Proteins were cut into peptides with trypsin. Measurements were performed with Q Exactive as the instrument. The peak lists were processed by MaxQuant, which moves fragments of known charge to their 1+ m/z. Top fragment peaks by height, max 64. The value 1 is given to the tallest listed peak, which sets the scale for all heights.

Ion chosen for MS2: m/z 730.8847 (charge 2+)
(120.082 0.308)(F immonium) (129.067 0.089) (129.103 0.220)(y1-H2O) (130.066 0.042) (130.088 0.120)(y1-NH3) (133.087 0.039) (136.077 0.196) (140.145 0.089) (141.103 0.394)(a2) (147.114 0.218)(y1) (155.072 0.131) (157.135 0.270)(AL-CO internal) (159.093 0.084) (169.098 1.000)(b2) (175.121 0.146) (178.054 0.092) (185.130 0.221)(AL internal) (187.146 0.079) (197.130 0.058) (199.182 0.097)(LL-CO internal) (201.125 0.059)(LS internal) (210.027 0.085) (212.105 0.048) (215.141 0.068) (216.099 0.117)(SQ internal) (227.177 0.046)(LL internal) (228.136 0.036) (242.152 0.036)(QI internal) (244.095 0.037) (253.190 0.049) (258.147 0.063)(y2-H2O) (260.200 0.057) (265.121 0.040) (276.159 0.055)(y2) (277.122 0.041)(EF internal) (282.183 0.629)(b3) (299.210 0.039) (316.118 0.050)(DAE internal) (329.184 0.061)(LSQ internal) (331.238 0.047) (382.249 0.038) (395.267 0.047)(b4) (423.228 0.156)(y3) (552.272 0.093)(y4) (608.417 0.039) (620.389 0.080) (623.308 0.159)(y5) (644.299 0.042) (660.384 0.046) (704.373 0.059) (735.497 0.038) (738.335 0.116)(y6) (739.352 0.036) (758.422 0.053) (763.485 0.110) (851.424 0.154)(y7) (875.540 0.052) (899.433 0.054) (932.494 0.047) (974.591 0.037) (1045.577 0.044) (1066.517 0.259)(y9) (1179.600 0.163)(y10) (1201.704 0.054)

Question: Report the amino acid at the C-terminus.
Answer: Lysine, symbol K.

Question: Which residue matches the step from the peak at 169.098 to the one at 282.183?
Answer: The peaks are 113.085 apart, matching leucine or isoleucine (L/I) with residue mass 113.084.

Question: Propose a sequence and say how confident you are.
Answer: PALLSQIDAEFEK
Certainty: 0.99